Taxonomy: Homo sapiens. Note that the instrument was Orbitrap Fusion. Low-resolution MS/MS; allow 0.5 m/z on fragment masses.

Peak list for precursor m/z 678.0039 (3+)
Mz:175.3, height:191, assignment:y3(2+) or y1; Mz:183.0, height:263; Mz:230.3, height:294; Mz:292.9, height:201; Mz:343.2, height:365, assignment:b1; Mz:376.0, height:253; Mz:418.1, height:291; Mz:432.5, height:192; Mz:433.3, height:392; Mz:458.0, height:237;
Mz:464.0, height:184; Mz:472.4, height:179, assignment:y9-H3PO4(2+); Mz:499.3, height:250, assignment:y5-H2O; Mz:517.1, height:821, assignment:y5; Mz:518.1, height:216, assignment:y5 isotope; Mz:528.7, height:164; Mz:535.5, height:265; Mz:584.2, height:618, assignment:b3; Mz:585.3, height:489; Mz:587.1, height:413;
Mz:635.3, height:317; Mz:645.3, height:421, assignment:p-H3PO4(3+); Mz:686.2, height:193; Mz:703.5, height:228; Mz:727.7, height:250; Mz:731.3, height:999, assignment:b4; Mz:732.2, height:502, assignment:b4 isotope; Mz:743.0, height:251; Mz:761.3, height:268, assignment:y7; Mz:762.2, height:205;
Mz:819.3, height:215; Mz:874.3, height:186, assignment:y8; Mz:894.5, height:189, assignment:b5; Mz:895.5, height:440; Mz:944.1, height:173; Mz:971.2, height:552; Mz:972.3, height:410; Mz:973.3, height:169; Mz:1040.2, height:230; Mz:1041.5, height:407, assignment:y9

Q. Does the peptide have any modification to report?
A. Yes, it carries a TMT 6/10/11-plex tag on the N-terminus and phosphorylation on S7.

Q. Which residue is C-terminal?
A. Arginine, R.

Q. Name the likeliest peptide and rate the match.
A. [TMT6plex]-LLQFYPS[Phospho]LEDPASSR
Certainty: 0.95

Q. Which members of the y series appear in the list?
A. y5, y7, y8 and y9.